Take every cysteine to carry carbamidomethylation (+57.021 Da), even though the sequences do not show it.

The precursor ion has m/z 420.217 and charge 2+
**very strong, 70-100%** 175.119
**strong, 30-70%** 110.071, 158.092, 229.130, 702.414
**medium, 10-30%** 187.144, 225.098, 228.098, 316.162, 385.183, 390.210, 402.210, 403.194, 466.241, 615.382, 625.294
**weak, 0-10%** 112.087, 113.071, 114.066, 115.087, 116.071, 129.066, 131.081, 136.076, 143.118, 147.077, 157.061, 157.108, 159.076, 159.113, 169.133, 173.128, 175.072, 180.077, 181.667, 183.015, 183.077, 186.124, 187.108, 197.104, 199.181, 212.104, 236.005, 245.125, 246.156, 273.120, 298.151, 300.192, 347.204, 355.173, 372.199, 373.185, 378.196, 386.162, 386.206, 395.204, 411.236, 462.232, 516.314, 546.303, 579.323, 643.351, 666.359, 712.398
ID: TLYDATR
Est. probability: 0.95
PTMs: none
Elemental formula: C36H58N10O13
Theoretical neutral mass: 838.4185 Da
Bond coverage: 4 of 6
Source protein: Possible monooxygenase (Rv1936, P95278)
Neutral mass: 838.419 Da
Residues the ladder does not order: T1-L2, A5-T6
Peak annotations: {"y1": 175.119, "y1-NH3": 158.092, "a2": 187.144, "y5": 625.294, "y3": 347.204, "imm Y": 136.076, "y4": 462.232, "imm R-NH3": 112.087, "y1-H2O": 157.108}

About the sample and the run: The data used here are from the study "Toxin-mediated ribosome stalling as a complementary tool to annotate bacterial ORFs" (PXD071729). Source organism: Mycobacterium tuberculosis H37Rv. Protein cleavage by trypsin. Note that the instrument was Orbitrap Eclipse.